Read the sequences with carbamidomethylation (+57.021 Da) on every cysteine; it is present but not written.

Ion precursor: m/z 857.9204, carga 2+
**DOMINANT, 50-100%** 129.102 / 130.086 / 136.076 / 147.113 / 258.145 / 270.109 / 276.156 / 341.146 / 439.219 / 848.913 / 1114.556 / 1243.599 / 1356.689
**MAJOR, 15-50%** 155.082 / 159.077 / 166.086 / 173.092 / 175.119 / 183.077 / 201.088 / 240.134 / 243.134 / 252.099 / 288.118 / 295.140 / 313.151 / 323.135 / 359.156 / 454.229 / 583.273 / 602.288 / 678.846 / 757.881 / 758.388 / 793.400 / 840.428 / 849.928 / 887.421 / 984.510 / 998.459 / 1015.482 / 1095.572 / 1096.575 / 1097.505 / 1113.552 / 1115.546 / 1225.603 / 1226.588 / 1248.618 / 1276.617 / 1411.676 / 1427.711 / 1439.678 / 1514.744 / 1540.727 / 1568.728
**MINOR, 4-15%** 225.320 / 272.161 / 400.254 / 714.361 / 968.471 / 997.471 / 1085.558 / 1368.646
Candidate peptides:
  EASALEVQREYYEK: very high
Matched intensity: 80%; Bonds covered: 13 of 13; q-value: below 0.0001; Organism: Streptomyces peucetius; Precursor neutral mass: 1713.826 Da; Order not fixed by the main ion series: none
Peak annotations: 147.113 [y1] | 276.156 [y2] | 439.219 [y3] | 602.288 [y4] | 887.421 [y6] | 1015.482 [y7] | 1114.556 [y8] | 1243.599 [y9] | 1356.689 [y10] | 678.846 [y10 2+] | 1427.711 [y11] | 714.361 [y11 2+] | 1514.744 [y12] | 757.881 [y12 2+] | 793.400 [y13 2+] | 201.088 [b2] | 288.118 [b3] | 359.156 [b4] | 984.510 [b9] | 1113.552 [b10] | 1276.617 [b11] | 1439.678 [b12] | 1568.728 [b13] | 129.102 [y1-H2O] | 130.086 [y1-NH3] | 258.145 [y2-H2O] | 997.471 [y7-H2O] | 998.459 [y7-NH3] | 1225.603 [y9-H2O] | 1226.588 [y9-NH3] | 183.077 [b2-H2O] | 270.109 [b3-H2O] | 341.146 [b4-H2O] | 454.229 [b5-H2O] | 583.273 [b6-H2O] | 173.092 [a2] | 1085.558 [a10] | 1248.618 [a11] | 1540.727 [a13] | 848.913 [precursor-H2O 2+] | 159.077 [int. AS] | 243.134 [int. LE] | 272.161 [int. SAL] | 136.076 [Y immonium] | 758.388 [y12 2+ isotope]

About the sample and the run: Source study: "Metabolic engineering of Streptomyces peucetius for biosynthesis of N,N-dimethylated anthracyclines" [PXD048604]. Sample species: Streptomyces peucetius subsp. caesius. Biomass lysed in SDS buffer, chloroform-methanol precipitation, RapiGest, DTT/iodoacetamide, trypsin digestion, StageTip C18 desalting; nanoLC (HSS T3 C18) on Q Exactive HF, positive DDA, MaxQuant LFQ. Proteins were subjected to digestion with trypsin. Instrument used: Q Exactive HF. Fragmentation used: HCD.